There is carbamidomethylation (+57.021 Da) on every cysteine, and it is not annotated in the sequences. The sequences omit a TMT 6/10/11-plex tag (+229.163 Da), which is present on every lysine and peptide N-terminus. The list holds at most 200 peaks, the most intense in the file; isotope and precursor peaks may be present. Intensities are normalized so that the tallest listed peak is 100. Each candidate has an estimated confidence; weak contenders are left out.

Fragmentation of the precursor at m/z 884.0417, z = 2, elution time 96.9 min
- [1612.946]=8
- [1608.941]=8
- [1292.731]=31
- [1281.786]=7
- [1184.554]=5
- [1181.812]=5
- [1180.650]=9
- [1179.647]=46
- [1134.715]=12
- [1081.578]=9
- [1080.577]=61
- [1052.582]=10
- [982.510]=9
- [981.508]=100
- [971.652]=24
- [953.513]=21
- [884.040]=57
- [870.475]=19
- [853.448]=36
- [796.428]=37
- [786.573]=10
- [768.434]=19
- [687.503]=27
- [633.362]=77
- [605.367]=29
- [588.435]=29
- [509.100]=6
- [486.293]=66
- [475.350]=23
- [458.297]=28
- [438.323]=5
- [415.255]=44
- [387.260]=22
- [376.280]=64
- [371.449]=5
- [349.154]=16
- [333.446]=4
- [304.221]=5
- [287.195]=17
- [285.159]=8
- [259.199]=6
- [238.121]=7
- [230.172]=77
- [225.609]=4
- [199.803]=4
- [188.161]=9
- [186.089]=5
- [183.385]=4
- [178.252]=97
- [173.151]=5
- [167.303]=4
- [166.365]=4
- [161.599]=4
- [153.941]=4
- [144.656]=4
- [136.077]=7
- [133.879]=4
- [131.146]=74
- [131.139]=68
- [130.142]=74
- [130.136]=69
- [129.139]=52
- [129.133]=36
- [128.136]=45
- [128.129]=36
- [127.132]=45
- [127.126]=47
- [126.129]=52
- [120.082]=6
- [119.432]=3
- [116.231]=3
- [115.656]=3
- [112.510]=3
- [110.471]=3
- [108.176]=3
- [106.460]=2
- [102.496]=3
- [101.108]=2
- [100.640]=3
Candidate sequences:
1. GQAFYGQVVLVK, near certain
Modifications: only the fixed ones
Chemical formula: C78[13C]8H137N17[15N]2O20
Theoretical neutral mass: 1766.0496 Da
Precursor mass error: +10.9 ppm
Share of listed intensity explained: 87%
Source protein: PhoH family protein (Dhaf_3602, B8FQT2)
Location: 416-427
Organism: Desulfitobacterium hafniense
Measured neutral mass: 1766.069 Da
Fragment annotation:
mz,ion
376.280,y1 +K
475.350,y2 +V
588.435,y3 +L
687.503,y4 +V
786.573,y5 +V
971.652,y7 +GQ
1134.715,y8 +Y
1281.786,y9 +F
287.195,b1 +G
415.255,b2 +Q
486.293,b3 +A
633.362,b4 +F
796.428,b5 +Y
853.448,b6 +G
981.508,b7 +Q
1080.577,b8 +V
1179.647,b9 +V
1292.731,b10 +L
259.199,a1
387.260,a2
458.297,a3
605.367,a4
768.434,a5
953.513,a7
1052.582,a8
884.040,precursor++
186.089,GQ internal
285.159,GQV internal
349.154,YGQ internal
120.082,imm(F)
136.077,imm(Y)
230.172,cleaved tag
126.129,reporter ion
127.126,reporter ion
127.132,reporter ion
128.129,reporter ion
128.136,reporter ion
129.133,reporter ion
129.139,reporter ion
130.136,reporter ion
130.142,reporter ion
131.139,reporter ion
131.146,reporter ion
982.510,b7 iso1
1081.578,b8 iso1
1180.650,b9 iso1

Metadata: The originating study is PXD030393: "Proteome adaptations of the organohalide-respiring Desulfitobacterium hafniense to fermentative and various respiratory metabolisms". Source species: Desulfitobacterium hafniense DCB-2. Recorded for this sample: strain: DCB-2; material: cells; extract: OFF-Gel peptide fraction; fraction: 12. Enzymatic digestion was performed using trypsin. The measurements used Orbitrap Fusion Lumos as the mass spectrometer and HCD for fragmentation.